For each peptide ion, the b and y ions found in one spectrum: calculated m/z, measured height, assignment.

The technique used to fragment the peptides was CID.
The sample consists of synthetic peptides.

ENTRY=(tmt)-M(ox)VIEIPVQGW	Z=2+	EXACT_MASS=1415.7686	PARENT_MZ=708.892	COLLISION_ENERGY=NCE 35
mass	I	Ion
262.119	2	y2
390.177	5	y3
586.298	79	y5
589.358	3	b3
699.382	8	y6
718.401	5	b4
828.425	3	y7
831.485	100	b5
1027.606	10	b7
1155.665	5	b8
1212.686	2	b9

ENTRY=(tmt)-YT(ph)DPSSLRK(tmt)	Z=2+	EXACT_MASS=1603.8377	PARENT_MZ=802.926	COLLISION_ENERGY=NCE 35
mass	I	Ion
376.276	11	y1
393.234	4	b1
458.793	20	y6²⁺
516.306	2	y7²⁺
532.377	3	y2
574.248	9	b2
615.292	10	b8²⁺
645.461	7	y3
689.274	58	b3
732.493	10	y4
786.327	7	b4
916.578	100	y6
1031.605	21	y7
1229.577	2	b8

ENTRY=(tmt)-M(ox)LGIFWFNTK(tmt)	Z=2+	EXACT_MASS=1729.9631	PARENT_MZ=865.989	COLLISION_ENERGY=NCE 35
mass	I	Ion
591.366	33	y3
660.395	33	b4
738.435	67	y4
807.464	33	b5
924.514	100	y5
1071.583	100	y6
1241.688	67	y8
1354.772	33	y9

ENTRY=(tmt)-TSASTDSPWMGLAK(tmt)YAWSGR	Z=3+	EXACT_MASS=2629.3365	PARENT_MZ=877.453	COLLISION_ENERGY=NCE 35
mass	I	Ion
319.172	1	y3
331.218	2	b1
418.250	3	b2
489.287	8	b3
505.252	4	y4
548.809	2	y7²⁺
576.319	9	b4
584.327	3	y8²⁺
640.869	2	y9²⁺
669.380	8	y10²⁺
677.367	3	b5
734.900	8	y11²⁺
739.352	10	y6
792.394	64	b6
827.940	5	y12²⁺
879.426	7	b7
919.982	100	y14²⁺
946.503	10	b14²⁺
976.478	2	b8
977.496	4	y15²⁺
1028.035	13	b15²⁺
1063.553	13	b16²⁺
1071.536	8	y17²⁺
1096.610	6	y7
1107.054	3	y18²⁺
1150.570	15	y19²⁺
1156.593	5	b17²⁺
1162.558	4	b9
1167.647	7	y8
1228.620	12	b19²⁺
1280.731	2	y9
1293.598	2	b10
1337.753	9	y10
1350.620	2	b11
1463.704	1	b12
1468.793	3	y11

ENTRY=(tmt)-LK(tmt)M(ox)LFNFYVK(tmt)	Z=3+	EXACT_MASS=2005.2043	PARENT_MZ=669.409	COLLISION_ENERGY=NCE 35
mass	I	Ion
376.276	67	y1
475.344	33	y2
480.819	22	b4²⁺
554.354	33	b5²⁺
580.339	22	y7²⁺
611.375	44	b6²⁺
638.407	100	y3
653.857	33	y8²⁺
684.909	11	b7²⁺
766.441	33	b8²⁺
785.476	22	y4
815.975	11	b9²⁺
899.519	22	y5

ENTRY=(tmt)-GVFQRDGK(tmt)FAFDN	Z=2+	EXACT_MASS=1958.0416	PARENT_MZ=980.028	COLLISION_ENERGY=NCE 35
mass	I	Ion
386.260	1	b2
661.387	3	b4
673.901	5	b8²⁺
747.435	8	b9²⁺
782.954	9	b10²⁺
787.402	1	y11²⁺
817.488	4	b5
856.488	13	b11²⁺
914.001	100	b12²⁺
932.515	53	b6
1027.541	21	y7
1142.568	2	y8
1672.865	1	y12

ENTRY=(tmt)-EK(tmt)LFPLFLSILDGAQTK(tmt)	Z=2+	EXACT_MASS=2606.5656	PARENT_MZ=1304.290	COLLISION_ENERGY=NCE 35
mass	I	Ion
376.276	2	y1
477.323	8	y2
605.382	7	y3
676.419	2	y4
716.471	20	b2
723.960	1	b8²⁺
733.441	85	y5
767.476	3	b9²⁺
767.956	1	y12²⁺
829.555	28	b3
848.468	12	y6
880.560	2	b11²⁺
938.073	4	b12²⁺
961.552	14	y7
966.584	3	b13²⁺
976.623	54	b4
1002.103	3	b14²⁺
1066.132	3	b15²⁺
1073.676	3	b5
1074.636	7	y8
1116.656	2	b16²⁺
1125.187	22	y16²⁺
1161.668	15	y9
1186.760	10	b6
1274.752	10	y10
1333.828	12	b7
1421.820	14	y11
1446.912	19	b8
1533.944	8	b9
1534.904	4	y12
1631.957	66	y13
1647.029	12	b10
1760.113	15	b11
1779.025	22	y14
1875.140	100	b12
1892.109	7	y15
1932.161	3	b13

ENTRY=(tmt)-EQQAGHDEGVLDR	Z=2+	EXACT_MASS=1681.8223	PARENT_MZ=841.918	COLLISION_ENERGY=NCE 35
mass	I	Ion
344.685	4	y6²⁺
359.213	17	b1
403.230	8	y3
470.728	4	y8²⁺
487.271	12	b2
498.241	4	b7²⁺
499.239	8	y9²⁺
502.298	4	y4
559.320	38	y5
562.762	8	b8²⁺
591.273	21	b9²⁺
615.330	25	b3
640.807	21	b10²⁺
662.816	21	y12²⁺
686.367	29	b4
688.362	88	y6
697.349	8	b11²⁺
743.389	25	b5
754.863	29	b12²⁺
803.389	21	y7
880.447	8	b6
940.448	4	y8
995.474	100	b7
997.470	21	y9
1068.507	12	y10
1124.517	25	b8
1196.565	4	y11
1324.624	8	y12
1393.691	8	b11
1508.718	38	b12

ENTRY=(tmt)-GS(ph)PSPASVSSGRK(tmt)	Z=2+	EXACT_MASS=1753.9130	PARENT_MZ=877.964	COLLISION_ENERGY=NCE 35
mass	I	Ion
287.192	5	b1
376.276	12	y1
454.190	23	b2
475.285	2	y7²⁺
532.377	4	y2
559.330	3	y9²⁺
589.398	6	y3
602.846	2	y10²⁺
638.275	2	b4
651.372	29	y11²⁺
676.430	9	y4
690.330	8	b12²⁺
735.328	6	b5
763.462	23	y5
806.365	32	b6
862.531	17	y6
949.563	8	y7
992.465	2	b8
1020.600	3	y8
1117.653	46	y9
1204.685	1	y10
1301.737	100	y11
1379.652	8	b12
1468.736	2	y12

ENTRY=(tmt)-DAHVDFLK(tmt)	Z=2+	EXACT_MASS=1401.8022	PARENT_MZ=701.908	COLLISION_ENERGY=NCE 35
mass	I	Ion
345.197	31	b1
376.276	26	y1
416.234	17	b2
489.360	14	y2
494.295	2	y6²⁺
529.813	5	y7²⁺
553.293	36	b3
636.428	100	y3
652.362	27	b4
751.455	48	y4
767.389	87	b5
850.524	28	y5
914.457	12	b6
987.582	21	y6
1027.541	14	b7
1058.620	25	y7

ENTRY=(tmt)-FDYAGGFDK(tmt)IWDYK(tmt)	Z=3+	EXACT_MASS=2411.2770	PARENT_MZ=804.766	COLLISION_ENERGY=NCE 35
mass	I	Ion
376.276	16	y1
377.239	5	b1
492.266	23	b2
539.339	61	y2
654.366	11	y3
655.329	70	b3
713.411	3	y7²⁺
726.366	13	b4
730.385	24	b9²⁺
783.387	23	b5
786.945	43	y8²⁺
815.456	1	y9²⁺
840.445	20	y4
843.966	13	y10²⁺
879.966	10	b11²⁺
937.480	100	b12²⁺
953.529	6	y5
961.017	24	y12²⁺
987.477	2	b7
1018.530	5	y13²⁺
1019.012	11	b13²⁺
1102.504	39	b8
1310.787	2	y6
1572.883	1	y8

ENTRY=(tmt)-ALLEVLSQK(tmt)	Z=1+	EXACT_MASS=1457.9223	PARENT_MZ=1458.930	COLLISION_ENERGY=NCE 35
mass	I	Ion
414.291	6	b2
504.334	13	y2
527.375	23	b3
591.366	39	y3
656.418	93	b4
704.450	37	y4
755.486	94	b5
803.519	34	y5
868.570	100	b6
932.561	20	y6
955.603	39	b7
1045.646	24	y7
1083.661	33	b8
1158.729	31	y8